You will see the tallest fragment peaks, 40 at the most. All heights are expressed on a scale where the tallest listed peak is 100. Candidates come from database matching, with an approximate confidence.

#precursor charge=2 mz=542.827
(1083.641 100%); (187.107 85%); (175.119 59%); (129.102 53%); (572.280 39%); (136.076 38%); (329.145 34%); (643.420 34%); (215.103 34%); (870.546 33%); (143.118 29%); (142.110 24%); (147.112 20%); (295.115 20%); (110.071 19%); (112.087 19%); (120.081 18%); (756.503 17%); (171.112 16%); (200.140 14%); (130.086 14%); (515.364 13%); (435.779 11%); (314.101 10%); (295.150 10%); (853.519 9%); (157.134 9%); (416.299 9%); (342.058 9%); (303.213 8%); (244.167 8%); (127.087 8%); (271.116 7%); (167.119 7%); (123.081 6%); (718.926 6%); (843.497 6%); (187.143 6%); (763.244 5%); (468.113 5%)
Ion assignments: 112.087: imm(R-NH3), 175.119: y1, 187.107: a2, 215.103: b2, 303.213: y2, 329.145: b3, 416.299: y3, 435.779: y7 2+, 515.364: y4, 643.420: y5, 756.503: y6, 853.519: y7-NH3, 870.546: y7
Shortlist:
#1 DVNLQVLKR (99%)
Molecular formula: C47H85N15O14; Theoretical neutral mass: 1083.6400 Da; Explained intensity: 42%; Bonds covered: 7 of 8; Source protein: starch synthase (LOC100825259, I1J204); Location: 368-376; Order taken from the database: D1-V2

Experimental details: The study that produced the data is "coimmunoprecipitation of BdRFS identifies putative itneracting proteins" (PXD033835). The biological material was derived from Brachypodium distachyon. The study looks for proteins that interact with the Brachypodium distachyon Regulator of Stress and Flowering protein (BdRFS) in healthy leaf tissue. An N-terminally His-SUMO-tagged BdRFS, truncated by its first 45 residues to make it soluble, was used as bait for co-immunoprecipitation, and the eluted proteins were identified by LC-MS/MS. Sample details: material: leaf; health: healthy; extract: co-immunoprecipitation eluate, in-gel trypsin digest. The protease here was trypsin. The experiment used Q Exactive HF as its mass spectrometer. These are deconvoluted peaks, so an ion of higher charge, the precursor included, can appear at its 1+ m/z.